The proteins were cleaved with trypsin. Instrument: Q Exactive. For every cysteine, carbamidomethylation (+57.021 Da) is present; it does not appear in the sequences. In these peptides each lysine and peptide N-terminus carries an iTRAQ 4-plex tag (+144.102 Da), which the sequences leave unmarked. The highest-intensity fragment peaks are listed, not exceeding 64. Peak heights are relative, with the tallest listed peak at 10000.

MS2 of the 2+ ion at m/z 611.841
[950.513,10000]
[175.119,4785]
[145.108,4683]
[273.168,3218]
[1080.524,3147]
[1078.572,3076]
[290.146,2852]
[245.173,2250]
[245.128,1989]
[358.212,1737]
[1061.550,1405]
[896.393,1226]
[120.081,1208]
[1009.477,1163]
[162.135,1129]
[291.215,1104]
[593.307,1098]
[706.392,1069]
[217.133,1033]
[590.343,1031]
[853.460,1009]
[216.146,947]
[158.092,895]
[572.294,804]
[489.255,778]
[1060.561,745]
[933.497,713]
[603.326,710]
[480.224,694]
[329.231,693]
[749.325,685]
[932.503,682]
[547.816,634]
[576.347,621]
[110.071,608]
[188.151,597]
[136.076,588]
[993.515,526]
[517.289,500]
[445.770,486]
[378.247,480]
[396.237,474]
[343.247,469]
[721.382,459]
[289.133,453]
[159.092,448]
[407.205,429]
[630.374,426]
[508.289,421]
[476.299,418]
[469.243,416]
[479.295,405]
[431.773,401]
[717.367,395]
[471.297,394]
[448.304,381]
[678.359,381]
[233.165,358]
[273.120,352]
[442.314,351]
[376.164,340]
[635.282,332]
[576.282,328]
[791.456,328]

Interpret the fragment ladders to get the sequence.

Precursor m/z = 611.841, charge = 2+, neutral mass = 1221.667 Da.

y-ion ladder, read starting at the C-terminus, from H2O plus a proton (19.018):
y1 175.119: +156.101 = R
y ion 480.224: +305.105 = unidentified residues
y ion 593.307: +113.083 = L/I
y ion 706.392: +113.085 = L/I
y ion 853.460: +147.068 = F
y ion 950.513: +97.053 = P
Subtracting the last y ion from MH+: 272.16 = Q with the terminal +144.10

b-ion series, N-terminus onward, starting at 1.007 (a proton):
b1 273.168: +272.161 = Q with the terminal +144.10
b3 517.289: +244.121 = a mass that would fit F + P, or L/I + M
b4 630.374: +113.085 = L/I

Combined: QPFLL[gap 305.105]R. These steps give only the mass of each gap. Each L may be isoleucine.

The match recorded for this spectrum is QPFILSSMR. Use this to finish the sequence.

The gap of 305.105 is SSM, calculated 305.105.
The peptide's calculated mass is 1221.666 Da.

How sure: secure, 99%
Fragment annotation: Imm-F 120.08, whole tag 145.11, y1-NH3 158.09, y1 175.12, internal-PF-CO 217.13, internal-PF 245.13, a1 245.17, b1 273.17, y2-NH3 289.13, internal-PFI 358.21, y3-NH3 376.16, internal-PFIL 471.30, y4 480.22, b3 517.29, y5-NH3 576.28, y5 593.31, precursor-NH3 2+ 603.33, b4 630.37, y6 706.39, y7 853.46, y8-H2O 932.50, y8 950.51